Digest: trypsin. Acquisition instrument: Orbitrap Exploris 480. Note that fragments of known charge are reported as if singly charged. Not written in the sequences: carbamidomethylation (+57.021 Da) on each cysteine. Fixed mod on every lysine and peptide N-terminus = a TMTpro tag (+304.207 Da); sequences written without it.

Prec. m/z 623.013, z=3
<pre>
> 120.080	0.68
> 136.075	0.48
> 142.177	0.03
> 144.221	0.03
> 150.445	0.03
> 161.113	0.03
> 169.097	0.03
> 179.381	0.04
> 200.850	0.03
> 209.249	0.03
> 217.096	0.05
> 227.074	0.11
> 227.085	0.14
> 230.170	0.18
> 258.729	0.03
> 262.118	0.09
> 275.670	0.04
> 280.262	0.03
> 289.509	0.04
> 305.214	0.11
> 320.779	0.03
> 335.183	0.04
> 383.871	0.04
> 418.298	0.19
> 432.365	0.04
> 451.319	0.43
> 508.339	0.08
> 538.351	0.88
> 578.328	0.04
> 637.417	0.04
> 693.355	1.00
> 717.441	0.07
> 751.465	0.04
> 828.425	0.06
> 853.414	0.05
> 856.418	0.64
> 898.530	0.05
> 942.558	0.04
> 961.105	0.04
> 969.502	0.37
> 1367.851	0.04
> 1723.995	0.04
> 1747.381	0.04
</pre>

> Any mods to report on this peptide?
None.

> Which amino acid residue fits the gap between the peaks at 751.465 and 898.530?
The interval measures 147.065 and matches phenylalanine (F), residue mass 147.068.

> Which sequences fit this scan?
ICDYLFNVSK (confident)

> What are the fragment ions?
- 120.080: immonium F
- 136.075: immonium Y
- 262.118: internal FN
- 305.214: whole tag
- 418.298: b1
- 451.319: y1
- 538.351: y2
- 578.328: b2
- 637.417: y3
- 693.355: b3
- 751.465: y4
- 828.425: a4
- 856.418: b4
- 898.530: y5
- 969.502: b5

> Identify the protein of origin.
Double-stranded RNA-specific adenosine deaminase (Adar, P55266), residues 253 to 262.